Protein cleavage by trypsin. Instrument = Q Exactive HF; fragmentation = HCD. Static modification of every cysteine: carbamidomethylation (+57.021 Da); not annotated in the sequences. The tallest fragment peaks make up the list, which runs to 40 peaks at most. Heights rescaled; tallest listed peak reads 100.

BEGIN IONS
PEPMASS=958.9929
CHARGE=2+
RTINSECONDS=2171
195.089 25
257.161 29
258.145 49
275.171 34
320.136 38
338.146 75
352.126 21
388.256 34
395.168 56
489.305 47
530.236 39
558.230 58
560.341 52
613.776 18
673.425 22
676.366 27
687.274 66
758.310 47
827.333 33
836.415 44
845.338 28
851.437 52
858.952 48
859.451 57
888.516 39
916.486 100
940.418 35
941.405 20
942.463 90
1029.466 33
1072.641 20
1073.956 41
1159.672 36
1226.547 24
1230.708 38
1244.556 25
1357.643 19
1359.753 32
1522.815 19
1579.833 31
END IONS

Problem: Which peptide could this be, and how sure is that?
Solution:
  AEHGYEASIAGSAIATLQK (confidence 0.99)

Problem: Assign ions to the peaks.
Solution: internal HG 195.089 | y2-H2O 257.161 | y2-NH3 258.145 | y2 275.171 | b3-H2O 320.136 | b3 338.146 | y3 388.256 | b4 395.168 | y4 489.305 | a5 530.236 | b5 558.230 | y5 560.341 | b13-H2O(2+) 613.776 | y6 673.425 | b6 687.274 | b7 758.310 | b8-H2O 827.333 | b8 845.338 | y17(2+) 858.952 | y17(2+) isotope 859.451 | y9 888.516 | b9-H2O 940.418 | b10 1029.466 | y11 1072.641 | y12 1159.672 | b13-H2O 1226.547 | y13 1230.708 | b13 1244.556 | b14 1357.643 | y14 1359.753 | y15 1522.815 | y16 1579.833

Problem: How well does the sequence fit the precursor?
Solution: The calculated value is m/z 958.9893, and the resulting error is +3.8 ppm.

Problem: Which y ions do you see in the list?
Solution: y2, y3, y4, y5, y6, y9, y11, y12, y13, y14, y15, y16 and y17.